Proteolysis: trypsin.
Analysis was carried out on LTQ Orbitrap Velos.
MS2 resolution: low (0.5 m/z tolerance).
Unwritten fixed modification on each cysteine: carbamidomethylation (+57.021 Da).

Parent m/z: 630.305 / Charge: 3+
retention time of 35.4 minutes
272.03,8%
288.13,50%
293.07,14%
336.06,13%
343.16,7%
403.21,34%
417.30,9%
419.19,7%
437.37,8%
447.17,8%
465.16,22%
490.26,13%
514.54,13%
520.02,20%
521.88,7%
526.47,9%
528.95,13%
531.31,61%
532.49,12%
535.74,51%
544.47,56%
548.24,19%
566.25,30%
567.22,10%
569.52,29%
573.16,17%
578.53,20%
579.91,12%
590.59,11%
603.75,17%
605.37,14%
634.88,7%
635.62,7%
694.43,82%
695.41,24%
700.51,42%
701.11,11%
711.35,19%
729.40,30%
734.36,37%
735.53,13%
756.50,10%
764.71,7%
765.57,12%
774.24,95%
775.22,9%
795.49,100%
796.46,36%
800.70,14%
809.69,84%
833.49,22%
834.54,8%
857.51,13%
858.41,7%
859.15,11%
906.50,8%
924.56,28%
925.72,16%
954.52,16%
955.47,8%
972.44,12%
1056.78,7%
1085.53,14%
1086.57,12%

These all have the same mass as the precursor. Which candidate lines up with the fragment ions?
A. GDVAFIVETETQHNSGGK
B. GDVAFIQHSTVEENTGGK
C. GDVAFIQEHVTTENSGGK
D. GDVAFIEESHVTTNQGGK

GDVAFIQHSTVEENTGGK, candidate B. Series b and y, matched ions: 8 for A, 18 for B, 10 for C and 11 for D.

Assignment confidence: 0.99
Marked peaks: {"y6": 605.37, "y7 +E": 734.36, "y8 +V": 833.49, "y8(2+)": 417.30, "y11(2+) +HST": 579.91, "y13(2+) +IQ": 700.51, "y14(2+) +F": 774.24, "y15(2+) +A": 809.69, "y16(2+) +V": 859.15, "y16(3+)": 573.16, "b3 +GDV": 272.03, "b4 +A": 343.16, "b5 +F": 490.26, "b10": 1056.78, "b10(2+)": 528.95, "b11(2+) +V": 578.53, "b14(2+) +EEN": 764.71, "y12-H2O(2+)": 634.88, "b10-H2O(2+)": 520.02, "b11-H2O(2+)": 569.52, "y7+i": 735.53, "y8+i": 834.54}